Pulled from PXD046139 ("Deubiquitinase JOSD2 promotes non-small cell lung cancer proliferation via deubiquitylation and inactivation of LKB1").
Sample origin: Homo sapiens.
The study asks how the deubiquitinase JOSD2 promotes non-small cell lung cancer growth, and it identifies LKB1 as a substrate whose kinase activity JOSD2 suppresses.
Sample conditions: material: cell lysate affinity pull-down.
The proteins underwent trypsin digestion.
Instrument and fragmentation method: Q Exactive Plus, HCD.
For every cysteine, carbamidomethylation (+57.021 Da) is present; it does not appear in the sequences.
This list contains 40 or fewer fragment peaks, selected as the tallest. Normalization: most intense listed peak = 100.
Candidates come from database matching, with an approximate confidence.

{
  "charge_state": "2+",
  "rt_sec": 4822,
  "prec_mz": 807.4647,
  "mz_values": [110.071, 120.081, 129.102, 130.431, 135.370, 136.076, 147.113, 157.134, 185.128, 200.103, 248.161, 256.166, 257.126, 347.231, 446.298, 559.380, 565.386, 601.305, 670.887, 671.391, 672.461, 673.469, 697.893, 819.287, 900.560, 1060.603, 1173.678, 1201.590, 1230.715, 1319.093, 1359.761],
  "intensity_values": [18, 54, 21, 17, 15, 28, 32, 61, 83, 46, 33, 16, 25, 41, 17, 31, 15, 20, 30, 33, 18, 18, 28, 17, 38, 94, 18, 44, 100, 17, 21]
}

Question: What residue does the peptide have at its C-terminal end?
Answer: K (lysine).

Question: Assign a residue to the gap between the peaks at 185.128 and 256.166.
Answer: The match is alanine (A): gap 71.038, residue mass 71.037.

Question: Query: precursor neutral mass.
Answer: Result 1612.915 Da; calc: (m/z − 1.00728) × 2.

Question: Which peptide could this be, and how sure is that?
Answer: {"ALAQGLCEVLLVVTK": 0.99}

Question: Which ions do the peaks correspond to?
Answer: y1-H2O (129.102), y1 (147.113), a2 (157.134), b2 (185.128), AQ internal (200.103), y2 (248.161), b3 (256.166), AQG internal (257.126), y3 (347.231), y4 (446.298), y5 (559.380), y12-H2O++ (670.887), y12-H2O++ M+1 (671.391), y6 (672.461), y9 (1060.603), y10 (1173.678), y11 (1230.715)

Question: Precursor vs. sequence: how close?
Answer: The theoretical m/z is 807.4684, which gives an error of -4.6 ppm.

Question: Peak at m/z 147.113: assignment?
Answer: The ion observed at m/z 147.113 is y1. It represents the last residue (K), charge 1+.

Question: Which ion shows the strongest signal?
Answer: m/z 1230.715 represents y11, namely the last 11 residues (GLCEVLLVVTK), charge 1+.